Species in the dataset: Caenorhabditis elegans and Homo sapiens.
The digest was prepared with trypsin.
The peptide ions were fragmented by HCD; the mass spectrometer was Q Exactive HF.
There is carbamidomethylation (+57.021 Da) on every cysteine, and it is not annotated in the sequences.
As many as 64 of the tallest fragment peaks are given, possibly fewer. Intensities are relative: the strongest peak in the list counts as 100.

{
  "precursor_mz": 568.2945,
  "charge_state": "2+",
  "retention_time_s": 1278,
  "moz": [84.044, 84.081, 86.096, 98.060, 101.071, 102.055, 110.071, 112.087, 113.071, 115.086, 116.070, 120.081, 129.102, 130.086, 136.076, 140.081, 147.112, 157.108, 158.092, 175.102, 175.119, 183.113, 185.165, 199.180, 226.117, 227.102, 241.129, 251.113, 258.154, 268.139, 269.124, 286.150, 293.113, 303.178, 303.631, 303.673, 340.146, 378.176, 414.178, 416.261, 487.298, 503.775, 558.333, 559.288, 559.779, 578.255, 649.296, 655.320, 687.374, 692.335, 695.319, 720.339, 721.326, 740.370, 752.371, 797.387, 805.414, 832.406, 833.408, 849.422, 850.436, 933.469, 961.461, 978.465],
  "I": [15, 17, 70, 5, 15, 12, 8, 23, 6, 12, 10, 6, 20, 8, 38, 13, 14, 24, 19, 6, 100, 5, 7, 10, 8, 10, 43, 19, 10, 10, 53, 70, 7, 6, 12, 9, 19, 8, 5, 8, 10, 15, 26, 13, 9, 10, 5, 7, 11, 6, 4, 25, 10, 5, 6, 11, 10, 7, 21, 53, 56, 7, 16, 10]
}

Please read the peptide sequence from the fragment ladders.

Precursor: m/z 568.2945; charge: 2+; neutral mass: 1134.574 Da.

y-ion ladder, read starting at the C-terminus, from H2O plus a proton (19.018):
y1 175.119: +156.101 = R
y2 303.178: +128.059 = Q
y3 416.261: +113.083 = L/I
y4 487.298: +71.037 = A
y5 558.333: +71.035 = A
y6 687.374: +129.041 = E
y7 850.436: +163.062 = Y
Delta mass, final y ion to intact peptide (MH+): 285.15 = perhaps E + R, or V + W (order unknown)

b series, read from the N-terminus, beginning at a proton (1.007):
b2 286.150: +285.143 = perhaps E + R, or V + W (order unknown)
b4 578.255: +292.105 = perhaps E + Y (order unknown)
b5 649.296: +71.041 = A
b6 720.339: +71.043 = A
b7 833.408: +113.069 = L/I
b8 961.461: +128.053 = Q
From: last b ion; to: whole peptide (MH+ - H2O); difference: 156.11 = R

These steps get as far as {285.143}YEAALQR, leaving the gaps open. Leu and Ile weigh the same, so both are written L.

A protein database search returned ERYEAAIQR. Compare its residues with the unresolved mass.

285.143 Da is ER, whose residues add up to 285.144.
Peptide mass: 1134.578 Da (calculated).

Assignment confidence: 99%
Ions assigned:
84.044: imm E-H2O
86.096: imm L/I
101.071: imm Q
102.055: a1
112.087: imm R-NH3
136.076: imm Y
157.108: y1-H2O
158.092: y1-NH3
175.119: y1
258.154: a2
268.139: b2-H2O
269.124: b2-NH3
286.150: b2
293.113: int YE
303.178: y2
416.261: y3
487.298: y4
503.775: y8²⁺
558.333: y5
559.288: parent-H2O²⁺
559.779: parent-NH3²⁺
578.255: b4
649.296: b5
687.374: y6
692.335: a6
720.339: b6
805.414: a7
833.408: b7
850.436: y7
961.461: b8